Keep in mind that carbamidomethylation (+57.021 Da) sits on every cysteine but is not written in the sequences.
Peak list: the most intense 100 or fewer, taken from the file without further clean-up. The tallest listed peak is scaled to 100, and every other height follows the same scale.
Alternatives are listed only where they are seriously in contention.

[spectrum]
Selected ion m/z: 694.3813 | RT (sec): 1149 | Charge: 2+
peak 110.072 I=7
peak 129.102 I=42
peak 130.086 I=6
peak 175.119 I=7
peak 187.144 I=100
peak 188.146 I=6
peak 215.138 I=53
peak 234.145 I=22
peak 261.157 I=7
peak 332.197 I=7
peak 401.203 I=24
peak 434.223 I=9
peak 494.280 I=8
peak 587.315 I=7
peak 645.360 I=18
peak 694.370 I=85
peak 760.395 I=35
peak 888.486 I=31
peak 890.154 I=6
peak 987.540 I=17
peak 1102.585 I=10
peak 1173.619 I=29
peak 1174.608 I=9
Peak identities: 645.360 (y5), 760.395 (y6), 888.486 (y7), 987.540 (y8), 494.280 (y8(2+)), 1102.585 (y9), 1173.619 (y10), 587.315 (y10(2+)), 215.138 (b2), 401.203 (b4), 129.102 (y1-18), 130.086 (y1-17), 187.144 (a2), 188.146 (a2 M+1)
Leading candidate: TLADVKDQVRDK - 0.99
Mods: none
Elemental formula: C58H102N18O21
Error: +1.0 ppm
Share of listed intensity explained: 71%
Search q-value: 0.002
Precursor neutral mass: 1386.748 Da

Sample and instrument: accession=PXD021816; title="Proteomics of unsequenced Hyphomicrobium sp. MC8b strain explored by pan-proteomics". Sampled organism(s): Hyphomicrobium sp. MC8b. Sample details: strain: MC8b; material: cells; medium: mineral minimal medium; time: exponential phase; genome: PRJEB40967. The proteins underwent trypsin digestion. The instrument in this experiment was Q Exactive HF.